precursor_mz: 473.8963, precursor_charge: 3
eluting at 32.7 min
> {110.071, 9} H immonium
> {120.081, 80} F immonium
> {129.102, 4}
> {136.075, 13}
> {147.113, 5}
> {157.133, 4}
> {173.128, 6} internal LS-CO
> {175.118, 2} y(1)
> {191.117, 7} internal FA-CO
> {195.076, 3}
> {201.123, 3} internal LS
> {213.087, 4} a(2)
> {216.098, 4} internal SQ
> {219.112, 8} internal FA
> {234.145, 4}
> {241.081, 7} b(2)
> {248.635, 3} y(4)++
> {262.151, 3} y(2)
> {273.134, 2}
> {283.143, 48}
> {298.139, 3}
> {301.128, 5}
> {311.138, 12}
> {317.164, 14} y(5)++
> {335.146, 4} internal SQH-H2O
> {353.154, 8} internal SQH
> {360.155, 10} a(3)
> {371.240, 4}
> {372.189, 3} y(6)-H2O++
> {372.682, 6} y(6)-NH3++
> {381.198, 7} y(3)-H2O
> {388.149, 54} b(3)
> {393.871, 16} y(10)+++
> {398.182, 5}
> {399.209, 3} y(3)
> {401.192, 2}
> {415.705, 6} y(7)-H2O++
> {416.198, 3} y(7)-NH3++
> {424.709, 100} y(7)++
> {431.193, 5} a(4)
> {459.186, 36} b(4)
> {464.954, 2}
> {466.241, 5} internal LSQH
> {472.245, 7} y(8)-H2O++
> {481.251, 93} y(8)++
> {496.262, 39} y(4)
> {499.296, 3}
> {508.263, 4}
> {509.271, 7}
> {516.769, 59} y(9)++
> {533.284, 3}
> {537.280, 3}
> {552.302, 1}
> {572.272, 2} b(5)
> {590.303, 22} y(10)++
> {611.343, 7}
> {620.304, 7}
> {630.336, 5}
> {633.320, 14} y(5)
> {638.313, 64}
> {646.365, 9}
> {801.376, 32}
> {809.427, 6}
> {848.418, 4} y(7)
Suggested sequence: (pyro)-QEFALSQHPHSR 99%
Chemical formula: C62H90N20O19; Calculated mass: 1418.6691 Da; Precursor mass error: -1.4 ppm; Bond coverage: 9 of 11; Protein match: Protein VAC14 homolog (VAC14, Q08AM6); Organism: Homo sapiens; Measured neutral mass: 1418.667 Da; Residues whose order the peaks leave open: Q1-E2, S6-Q7

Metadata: Taxon: Homo sapiens. Fragmentation mode: HCD.